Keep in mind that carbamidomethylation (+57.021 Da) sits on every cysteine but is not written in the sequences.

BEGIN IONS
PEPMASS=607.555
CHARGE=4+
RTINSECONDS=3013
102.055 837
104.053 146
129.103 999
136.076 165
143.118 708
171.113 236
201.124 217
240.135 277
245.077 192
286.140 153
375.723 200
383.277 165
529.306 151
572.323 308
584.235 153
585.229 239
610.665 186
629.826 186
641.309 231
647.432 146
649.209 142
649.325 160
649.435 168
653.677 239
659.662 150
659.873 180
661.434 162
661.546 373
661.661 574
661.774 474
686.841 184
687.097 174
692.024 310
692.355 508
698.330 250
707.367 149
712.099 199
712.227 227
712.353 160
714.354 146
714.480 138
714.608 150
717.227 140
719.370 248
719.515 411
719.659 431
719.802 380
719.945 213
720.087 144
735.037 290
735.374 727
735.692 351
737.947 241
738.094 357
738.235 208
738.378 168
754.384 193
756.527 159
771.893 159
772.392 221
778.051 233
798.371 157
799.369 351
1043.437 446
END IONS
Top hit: RLLPEKGTPEYEEMINNHEK, 90%
Formula: C105H167N29O35S; Matched intensity: 17%; Cleavages seen: 4 of 19; Order not fixed by the main ion series: R1-L3, P4-E12, I15-K20
Marked peaks: 102.055 (imm(E)) | 104.053 (imm(M)) | 129.103 (y_1-H2O+) | 136.076 (imm(Y)) | 383.277 (b_3+) | 707.367 (b_12++) | 754.384 (y_6+) | 771.893 (b_13++) | 772.392 (b_13++ 13C)

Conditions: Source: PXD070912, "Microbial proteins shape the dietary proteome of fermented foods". The digest was prepared with trypsin. Fragmentation: HCD; instrument: Orbitrap Exploris 480.